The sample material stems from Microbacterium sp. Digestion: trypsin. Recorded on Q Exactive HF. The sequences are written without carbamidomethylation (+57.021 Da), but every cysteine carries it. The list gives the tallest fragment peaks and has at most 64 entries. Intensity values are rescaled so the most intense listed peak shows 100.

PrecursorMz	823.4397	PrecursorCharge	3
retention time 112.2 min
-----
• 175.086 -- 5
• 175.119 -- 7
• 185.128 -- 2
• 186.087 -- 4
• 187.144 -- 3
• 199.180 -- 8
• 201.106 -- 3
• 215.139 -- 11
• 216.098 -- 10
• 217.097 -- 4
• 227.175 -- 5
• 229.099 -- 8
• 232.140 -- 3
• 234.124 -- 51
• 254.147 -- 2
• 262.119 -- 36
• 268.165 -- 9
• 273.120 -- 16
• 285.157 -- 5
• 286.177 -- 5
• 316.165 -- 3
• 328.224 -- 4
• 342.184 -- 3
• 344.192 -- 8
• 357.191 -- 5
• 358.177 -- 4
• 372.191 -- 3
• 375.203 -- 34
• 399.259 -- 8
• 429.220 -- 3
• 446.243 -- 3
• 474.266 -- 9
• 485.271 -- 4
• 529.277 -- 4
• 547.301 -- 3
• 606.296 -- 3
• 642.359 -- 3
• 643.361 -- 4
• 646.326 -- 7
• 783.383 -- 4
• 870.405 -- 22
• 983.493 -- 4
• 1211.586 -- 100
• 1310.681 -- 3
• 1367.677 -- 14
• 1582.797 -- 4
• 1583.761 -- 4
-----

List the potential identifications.
NFLATLLLSQGVPMISHGDELGR [0.99]

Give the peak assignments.
- 1211.586: y11+
- 234.124: a2+
- 262.119: b2+
- 375.203: b3+
- 870.405: y8+
- 273.120: internal SQG
- 1367.677: y13+
- 215.139: internal TL
- 216.098: internal SQ
- 474.266: y4+
- 268.165: internal LAT-H2O
- 399.259: internal LATL
- 199.180: internal LL-CO
- 229.099: internal PM
- 175.119: y1+
- 227.175: internal LL
- 357.191: b3-H2O+
- 286.177: internal LAT
- 285.157: internal QGV
- 983.493: y9+
- 783.383: y7+
- 186.087: internal QG
- 358.177: b3-NH3+
- 529.277: b5-H2O+
- 328.224: internal TLL
- 372.191: internal SQGV
- 342.184: internal PMI
- 606.296: y11++
- 232.140: y2+
- 201.106: internal PM-CO
- 446.243: b4+
- 187.144: internal TL-CO
- 642.359: b6-H2O+
- 429.220: b4-NH3+
- 185.128: internal LA

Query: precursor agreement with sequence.
The calculated m/z is 823.4371, so the error is +3.2 ppm.